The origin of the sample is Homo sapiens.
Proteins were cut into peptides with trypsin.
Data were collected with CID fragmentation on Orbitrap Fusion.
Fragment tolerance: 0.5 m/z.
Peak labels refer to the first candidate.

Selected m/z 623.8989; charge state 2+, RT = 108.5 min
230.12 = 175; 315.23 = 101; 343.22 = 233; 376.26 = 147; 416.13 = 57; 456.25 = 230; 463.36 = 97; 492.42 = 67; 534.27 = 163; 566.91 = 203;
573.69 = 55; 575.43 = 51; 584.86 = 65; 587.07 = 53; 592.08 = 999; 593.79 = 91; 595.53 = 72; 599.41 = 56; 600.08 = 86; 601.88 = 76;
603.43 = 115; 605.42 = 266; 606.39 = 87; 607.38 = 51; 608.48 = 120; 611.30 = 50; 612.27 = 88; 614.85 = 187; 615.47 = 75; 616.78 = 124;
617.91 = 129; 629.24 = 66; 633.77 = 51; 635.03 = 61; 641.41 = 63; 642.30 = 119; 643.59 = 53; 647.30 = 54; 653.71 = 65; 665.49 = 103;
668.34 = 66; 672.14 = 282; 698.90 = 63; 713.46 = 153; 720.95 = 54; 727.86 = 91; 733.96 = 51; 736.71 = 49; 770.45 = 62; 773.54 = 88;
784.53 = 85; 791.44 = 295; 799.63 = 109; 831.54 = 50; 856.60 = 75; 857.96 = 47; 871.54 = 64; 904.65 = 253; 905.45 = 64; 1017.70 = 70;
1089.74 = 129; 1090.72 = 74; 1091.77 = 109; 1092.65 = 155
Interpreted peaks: 376.26 = y1 | 463.36 = y2 | 534.27 = y3 | 605.42 = y4 | 791.44 = y5 | 904.65 = y6 | 343.22 = b1 | 456.25 = b2 | 642.30 = b3 | 713.46 = b4 | 784.53 = b5 | 871.54 = b6 | 315.23 = a1 | 614.85 = p-H2O(2+) | 606.39 = y4 M+1 | 905.45 = y6 M+1
ID: (+229.16)-ILWAASK(+229.16)
Certainty: 99%
Other contenders: none
Elemental formula: C54[13C]8H101N11[15N]2O13; Precursor mass error: -1.5 ppm; Bond coverage: 6 of 6; Protein: Phosphatidylinositol 4-kinase alpha (PI4KA, P42356); Protein positions: 1673-1679; Taxon: Homo sapiens; Measured neutral mass: 1245.783 Da; Termini: one end was not made by the enzyme; Stretches of unproven order: none